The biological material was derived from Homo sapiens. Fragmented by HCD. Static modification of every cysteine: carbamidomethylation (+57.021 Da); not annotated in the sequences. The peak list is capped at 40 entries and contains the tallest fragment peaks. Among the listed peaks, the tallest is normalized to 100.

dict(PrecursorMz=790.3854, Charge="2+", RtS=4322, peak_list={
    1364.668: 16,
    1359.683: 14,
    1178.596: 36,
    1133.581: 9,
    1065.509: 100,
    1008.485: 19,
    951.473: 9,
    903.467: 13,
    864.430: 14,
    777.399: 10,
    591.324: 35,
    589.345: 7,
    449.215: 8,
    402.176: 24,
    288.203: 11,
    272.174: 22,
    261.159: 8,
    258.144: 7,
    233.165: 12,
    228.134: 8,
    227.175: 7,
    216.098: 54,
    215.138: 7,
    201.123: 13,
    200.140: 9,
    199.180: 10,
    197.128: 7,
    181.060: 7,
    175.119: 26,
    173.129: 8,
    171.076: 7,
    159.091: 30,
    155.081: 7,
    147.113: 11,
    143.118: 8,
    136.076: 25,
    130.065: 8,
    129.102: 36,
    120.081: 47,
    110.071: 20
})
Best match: SQWLGGSSWPGYVR [0.99]
Calculated mass: 1578.7579 Da
Precursor error: -1.1 ppm
Cleavages seen: 9 of 13
Source protein: Heat shock protein beta-1 (HSPB1, P04792)
Location: 43-56
Taxon: Homo sapiens
Observed mass: 1578.756 Da
Residues the ladder does not order: S1-Q2, P10-V13
Peaks accounted for:
  136.076 imm(Y)
  155.081 internal-PG
  159.091 imm(W)
  175.119 y1
  216.098 b2
  228.134 internal-LGG
  402.176 b3
  591.324 y5
  777.399 y6
  864.430 y7
  951.473 y8
  1008.485 y9
  1065.509 y10
  1178.596 y11
  1364.668 y12